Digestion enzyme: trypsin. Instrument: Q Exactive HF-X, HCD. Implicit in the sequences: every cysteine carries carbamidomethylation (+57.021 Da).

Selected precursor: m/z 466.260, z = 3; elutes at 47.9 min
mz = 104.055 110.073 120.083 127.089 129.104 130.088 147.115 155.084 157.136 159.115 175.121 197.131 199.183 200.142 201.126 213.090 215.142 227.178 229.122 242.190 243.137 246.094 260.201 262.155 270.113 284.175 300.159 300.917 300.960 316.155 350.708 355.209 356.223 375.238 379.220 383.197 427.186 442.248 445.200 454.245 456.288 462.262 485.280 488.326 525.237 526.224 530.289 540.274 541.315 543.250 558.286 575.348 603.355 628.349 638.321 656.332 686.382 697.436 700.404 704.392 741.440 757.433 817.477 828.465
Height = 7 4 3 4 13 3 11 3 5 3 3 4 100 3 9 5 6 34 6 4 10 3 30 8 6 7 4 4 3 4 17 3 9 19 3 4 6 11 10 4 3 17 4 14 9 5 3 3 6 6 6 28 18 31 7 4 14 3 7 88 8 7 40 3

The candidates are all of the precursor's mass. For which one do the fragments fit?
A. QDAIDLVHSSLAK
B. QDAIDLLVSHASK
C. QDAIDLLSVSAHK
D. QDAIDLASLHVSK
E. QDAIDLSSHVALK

C (QDAIDLLSVSAHK).

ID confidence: 0.99
Assigned peaks:
* 147.115 = y1
* 284.175 = y2
* 355.209 = y3
* 442.248 = y4
* 541.315 = y5
* 628.349 = y6
* 741.440 = y7
* 485.280 = y9²⁺
* 543.250 = b5
* 656.332 = b6
* 129.104 = y1-H2O
* 130.088 = y1-NH3
* 262.155 = y5-H2O²⁺
* 525.237 = b5-H2O
* 526.224 = b5-NH3
* 638.321 = b6-H2O
* 110.073 = immonium H